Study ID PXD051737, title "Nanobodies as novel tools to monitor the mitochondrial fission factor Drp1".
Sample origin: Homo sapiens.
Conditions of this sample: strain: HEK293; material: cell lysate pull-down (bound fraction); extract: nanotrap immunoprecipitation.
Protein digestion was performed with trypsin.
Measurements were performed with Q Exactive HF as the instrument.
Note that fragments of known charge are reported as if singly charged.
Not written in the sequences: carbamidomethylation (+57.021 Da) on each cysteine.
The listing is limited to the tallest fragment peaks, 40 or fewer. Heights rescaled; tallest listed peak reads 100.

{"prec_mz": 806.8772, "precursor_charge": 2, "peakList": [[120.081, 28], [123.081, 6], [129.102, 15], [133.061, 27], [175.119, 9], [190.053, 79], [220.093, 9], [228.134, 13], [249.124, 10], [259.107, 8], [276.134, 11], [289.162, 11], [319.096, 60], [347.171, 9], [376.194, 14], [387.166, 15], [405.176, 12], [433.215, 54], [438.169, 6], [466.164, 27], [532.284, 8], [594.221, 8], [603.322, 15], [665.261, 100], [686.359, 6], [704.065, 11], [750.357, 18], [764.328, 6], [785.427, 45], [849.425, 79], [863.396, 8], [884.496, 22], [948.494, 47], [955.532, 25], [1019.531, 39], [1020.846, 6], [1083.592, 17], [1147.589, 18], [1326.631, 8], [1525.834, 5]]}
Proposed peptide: (ac)-M(ox)EFQAVVM(ox)AVGGGSR 0.99
PTMs: acetylation on the N-terminus, oxidation on M1 and oxidation on M8 | Formula: C67H109N19O23S2 | Theoretical neutral mass: 1611.7385 Da | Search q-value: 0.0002 | Source protein: Translation initiation factor eIF2B subunit gamma (EIF2B3, Q9NR50) | Observed mass: 1611.740 Da
Annotation: b5 = 665.26, b1 = 190.05, y9 = 849.43, b2 = 319.10, y5 = 433.22, y10 = 948.49, y9-CH4SO = 785.43, y11 = 1019.53, immonium F = 120.08, b3 = 466.16, y11-CH4SO = 955.53, y10-CH4SO = 884.50, y8 = 750.36, y12 = 1147.59, y12-CH4SO = 1083.59, internal EFQ-H2O = 387.17, y7 = 603.32, y4 = 376.19, internal AVG = 228.13, internal EFQ = 405.18, internal FQ = 276.13, internal FQA = 347.17, y1 = 175.12, b7 = 863.40, y6 = 532.28, b4 = 594.22, b6 = 764.33, y8-CH4SO = 686.36, a3 = 438.17